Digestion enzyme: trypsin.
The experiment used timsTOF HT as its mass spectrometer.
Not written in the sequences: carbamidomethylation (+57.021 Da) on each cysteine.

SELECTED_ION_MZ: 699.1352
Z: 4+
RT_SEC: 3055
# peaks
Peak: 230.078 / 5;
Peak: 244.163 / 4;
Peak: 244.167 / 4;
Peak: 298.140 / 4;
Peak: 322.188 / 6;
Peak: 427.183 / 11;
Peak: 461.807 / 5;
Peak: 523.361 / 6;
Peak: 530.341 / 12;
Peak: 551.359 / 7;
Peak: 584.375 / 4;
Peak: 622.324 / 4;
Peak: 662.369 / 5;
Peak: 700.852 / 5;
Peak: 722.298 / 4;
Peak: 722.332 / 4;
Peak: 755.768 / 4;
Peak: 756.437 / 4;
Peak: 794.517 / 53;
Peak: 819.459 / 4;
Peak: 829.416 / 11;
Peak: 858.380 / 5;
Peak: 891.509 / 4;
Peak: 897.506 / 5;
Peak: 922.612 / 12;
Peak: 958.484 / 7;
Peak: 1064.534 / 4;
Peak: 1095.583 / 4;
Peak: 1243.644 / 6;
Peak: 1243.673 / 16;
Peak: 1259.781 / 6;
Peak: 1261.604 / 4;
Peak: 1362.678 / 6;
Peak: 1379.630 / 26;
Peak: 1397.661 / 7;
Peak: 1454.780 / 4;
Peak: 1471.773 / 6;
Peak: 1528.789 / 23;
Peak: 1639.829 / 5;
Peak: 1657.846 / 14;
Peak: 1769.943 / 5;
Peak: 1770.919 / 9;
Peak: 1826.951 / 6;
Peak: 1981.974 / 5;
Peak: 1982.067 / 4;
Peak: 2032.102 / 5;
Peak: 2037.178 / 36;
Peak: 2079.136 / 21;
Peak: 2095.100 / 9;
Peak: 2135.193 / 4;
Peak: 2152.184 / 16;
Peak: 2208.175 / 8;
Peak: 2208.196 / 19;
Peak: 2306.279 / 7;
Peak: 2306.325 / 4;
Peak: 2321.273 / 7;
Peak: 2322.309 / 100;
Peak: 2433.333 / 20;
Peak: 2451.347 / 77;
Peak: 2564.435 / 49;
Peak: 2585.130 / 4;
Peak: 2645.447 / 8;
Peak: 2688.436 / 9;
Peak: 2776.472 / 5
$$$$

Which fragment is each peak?
244.167 y2, 584.375 y5, 794.517 y7, 922.612 y8, 461.807 y8²⁺, 530.341 y9²⁺, 1259.781 y11, 891.509 y15²⁺, 2037.178 y17, 2152.184 y18, 755.768 y19³⁺, 2322.309 y20, 2451.347 y21, 2564.435 y22, 230.078 b2, 2135.193 y18-NH3, 2433.333 y21-H2O, 1981.974 b17-H2O, 551.359 int PLINL

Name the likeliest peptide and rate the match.
1. DNLEGIDVRPFYDSIHKPLINLPK - very strong, 99%